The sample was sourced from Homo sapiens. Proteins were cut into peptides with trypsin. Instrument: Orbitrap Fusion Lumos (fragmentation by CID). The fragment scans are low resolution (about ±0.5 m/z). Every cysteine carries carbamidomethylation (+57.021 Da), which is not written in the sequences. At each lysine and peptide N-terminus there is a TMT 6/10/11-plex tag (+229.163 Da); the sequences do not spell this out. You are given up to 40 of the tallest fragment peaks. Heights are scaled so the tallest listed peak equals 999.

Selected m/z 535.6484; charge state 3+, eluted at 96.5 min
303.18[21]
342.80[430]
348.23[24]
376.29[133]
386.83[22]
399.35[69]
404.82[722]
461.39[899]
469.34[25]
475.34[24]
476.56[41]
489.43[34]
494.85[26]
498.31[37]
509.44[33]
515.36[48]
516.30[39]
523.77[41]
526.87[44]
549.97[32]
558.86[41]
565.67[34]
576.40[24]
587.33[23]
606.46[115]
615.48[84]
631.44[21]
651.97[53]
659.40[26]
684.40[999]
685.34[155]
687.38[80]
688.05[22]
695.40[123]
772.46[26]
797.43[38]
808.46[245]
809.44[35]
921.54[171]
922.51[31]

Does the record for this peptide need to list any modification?
No modifications to list.

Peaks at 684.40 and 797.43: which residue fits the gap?
That is a gap of 113.03, so it matches leucine or isoleucine (L/I) (residue mass 113.08).

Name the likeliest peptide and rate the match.
1. APAPELLPANVAGR | 99%

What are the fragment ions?
y3 at 303.18, y6 at 587.33, y7 at 684.40, y7++ at 342.80, y8 at 797.43, y8++ at 399.35, b3 at 469.34, b5 at 695.40, b6 at 808.46, b6++ at 404.82, b7 at 921.54, b7++ at 461.39, b11++ at 651.97, b12++ at 687.38, y5-H2O at 498.31, y7 isotope at 685.34, b6 isotope at 809.44, b7 isotope at 922.51

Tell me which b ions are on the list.
b3, b5, b6, b7, b11 and b12.

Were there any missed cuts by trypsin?
None.

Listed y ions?
y3, y6, y7 and y8.

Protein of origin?
tRNA-splicing endonuclease subunit Sen54 (TSEN54, Q7Z6J9), residues 317 to 330.